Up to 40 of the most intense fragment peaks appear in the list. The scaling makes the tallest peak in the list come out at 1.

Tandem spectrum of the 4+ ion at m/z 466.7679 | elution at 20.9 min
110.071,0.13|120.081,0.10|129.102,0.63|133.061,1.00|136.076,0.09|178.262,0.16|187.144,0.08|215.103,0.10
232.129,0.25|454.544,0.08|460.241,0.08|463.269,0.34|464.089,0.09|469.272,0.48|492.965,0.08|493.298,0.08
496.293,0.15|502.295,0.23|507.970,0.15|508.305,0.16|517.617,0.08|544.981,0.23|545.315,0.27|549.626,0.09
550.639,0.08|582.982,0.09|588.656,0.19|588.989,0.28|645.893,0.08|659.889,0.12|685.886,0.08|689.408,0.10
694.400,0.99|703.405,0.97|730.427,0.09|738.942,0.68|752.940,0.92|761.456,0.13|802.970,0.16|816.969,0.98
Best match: KKKRGSYRGGSISVQVN
Certainty: 90%
Elemental formula: C79H138N28O24
Calculated mass: 1863.0439 Da
Intensity explained: 66%
Bonds covered: 6 of 16
From protein: Nucleolar and coiled-body phosphoprotein 1 (NOLC1, Q14978)
Residues: 676-692
Organism: Homo sapiens
Precursor neutral mass: 1863.042 Da
Residues whose order the peaks leave open: K3-I12
Fragment annotation: 129.102: b2²⁺; 133.061: y1; 136.076: imm. Y; 215.103: y2-NH3; 232.129: y2; 469.272: b13³⁺; 502.295: b14³⁺; 544.981: b15³⁺; 545.315: b15³⁺ 13C; 659.889: b12²⁺; 694.400: b13-H2O²⁺; 703.405: b13²⁺; 752.940: b14²⁺; 816.969: b15²⁺

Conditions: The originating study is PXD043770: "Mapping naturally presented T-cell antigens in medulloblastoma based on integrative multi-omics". Organism: Homo sapiens. Sample details: material: brain tumor tissue; clinical group: medulloblastoma; extract: HLA class II immunoprecipitation (Tü39 and L243). Digestion enzyme: none used. Spectra from Orbitrap Fusion Lumos, fragmentation method HCD.